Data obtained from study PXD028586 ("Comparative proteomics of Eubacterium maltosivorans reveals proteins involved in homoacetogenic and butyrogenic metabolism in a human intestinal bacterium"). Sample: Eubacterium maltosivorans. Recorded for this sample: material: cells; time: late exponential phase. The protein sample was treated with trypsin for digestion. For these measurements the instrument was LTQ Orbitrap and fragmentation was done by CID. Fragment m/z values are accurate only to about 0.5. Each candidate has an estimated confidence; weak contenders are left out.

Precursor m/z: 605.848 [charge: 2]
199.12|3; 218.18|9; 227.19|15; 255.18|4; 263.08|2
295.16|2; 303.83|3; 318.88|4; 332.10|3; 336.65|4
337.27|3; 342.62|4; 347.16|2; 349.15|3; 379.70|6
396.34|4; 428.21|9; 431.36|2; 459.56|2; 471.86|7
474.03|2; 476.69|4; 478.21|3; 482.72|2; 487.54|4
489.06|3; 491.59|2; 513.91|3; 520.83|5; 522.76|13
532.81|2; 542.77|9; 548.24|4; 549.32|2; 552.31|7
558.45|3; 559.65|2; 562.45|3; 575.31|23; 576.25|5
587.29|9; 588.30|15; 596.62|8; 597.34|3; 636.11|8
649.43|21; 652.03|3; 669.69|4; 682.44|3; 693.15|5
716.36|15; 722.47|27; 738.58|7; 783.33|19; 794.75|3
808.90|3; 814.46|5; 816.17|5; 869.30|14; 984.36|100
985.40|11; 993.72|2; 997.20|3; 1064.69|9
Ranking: {"IIDFFFPIAK": "99%"}
Elemental formula: C63H91N11O13
Calculated monoisotopic mass: 1209.6798 Da
Intensity explained: 51%
Source protein: V-type ATP synthase alpha chain (atpA, A0A4P9C5I3)
Observed mass: 1209.681 Da
Stretches of unproven order: P7-I8
What each peak is:
m/z 218.18: y(2) +AK
m/z 428.21: y(4) +PI
m/z 575.31: y(5) +F
m/z 722.47: y(6) +F
m/z 869.30: y(7) +F
m/z 984.36: y(8) +D
m/z 227.19: b(2) +II
m/z 636.11: b(5) +DFF
m/z 783.33: b(6) +F
m/z 1064.69: b(9) +PIA
m/z 199.12: a(2)
m/z 576.25: y(5) isotope
m/z 985.40: y(8) isotope